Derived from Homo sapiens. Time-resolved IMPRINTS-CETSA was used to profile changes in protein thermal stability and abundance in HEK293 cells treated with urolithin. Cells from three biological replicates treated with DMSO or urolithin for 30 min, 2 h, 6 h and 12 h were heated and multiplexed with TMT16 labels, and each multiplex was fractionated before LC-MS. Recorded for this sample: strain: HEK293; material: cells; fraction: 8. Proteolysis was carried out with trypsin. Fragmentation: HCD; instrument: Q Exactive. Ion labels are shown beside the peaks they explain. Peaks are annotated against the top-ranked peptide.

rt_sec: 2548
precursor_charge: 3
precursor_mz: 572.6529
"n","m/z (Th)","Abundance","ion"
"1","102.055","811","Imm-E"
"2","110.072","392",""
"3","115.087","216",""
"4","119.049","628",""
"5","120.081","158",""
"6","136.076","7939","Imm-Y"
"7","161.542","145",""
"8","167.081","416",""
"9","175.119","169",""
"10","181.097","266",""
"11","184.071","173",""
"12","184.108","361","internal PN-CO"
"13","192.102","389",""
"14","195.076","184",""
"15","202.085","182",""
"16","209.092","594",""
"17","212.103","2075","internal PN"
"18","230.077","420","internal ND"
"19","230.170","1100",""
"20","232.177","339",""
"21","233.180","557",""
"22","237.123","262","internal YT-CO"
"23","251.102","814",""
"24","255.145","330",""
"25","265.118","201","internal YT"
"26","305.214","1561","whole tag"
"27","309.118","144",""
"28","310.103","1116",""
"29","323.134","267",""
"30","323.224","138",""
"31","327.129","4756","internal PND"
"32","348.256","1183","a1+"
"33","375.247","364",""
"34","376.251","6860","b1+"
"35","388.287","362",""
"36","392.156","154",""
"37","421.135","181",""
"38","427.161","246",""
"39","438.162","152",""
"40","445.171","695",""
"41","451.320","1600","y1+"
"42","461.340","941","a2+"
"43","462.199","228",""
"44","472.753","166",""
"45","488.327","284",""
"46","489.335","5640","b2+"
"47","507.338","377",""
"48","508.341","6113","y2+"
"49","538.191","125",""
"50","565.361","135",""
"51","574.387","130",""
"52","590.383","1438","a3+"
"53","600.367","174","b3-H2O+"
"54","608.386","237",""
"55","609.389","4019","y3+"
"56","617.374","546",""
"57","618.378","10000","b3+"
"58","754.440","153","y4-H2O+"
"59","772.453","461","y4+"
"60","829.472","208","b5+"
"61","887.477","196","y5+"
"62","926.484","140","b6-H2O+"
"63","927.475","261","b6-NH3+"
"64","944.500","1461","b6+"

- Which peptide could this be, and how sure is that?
  [TMTpro]-AIEPNDYTGK[TMTpro]
Conf.: firm, 99%

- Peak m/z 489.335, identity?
  Ion: b2+. m/z: 489.335. Corresponds to the first 2 residues (AI), charge 1+.

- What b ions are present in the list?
  b1, b2, b3, b5 and b6.

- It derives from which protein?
  Gamma-glutamylcyclotransferase (GGCT, O75223), residues 162 to 171.

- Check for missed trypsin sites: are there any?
  No, none.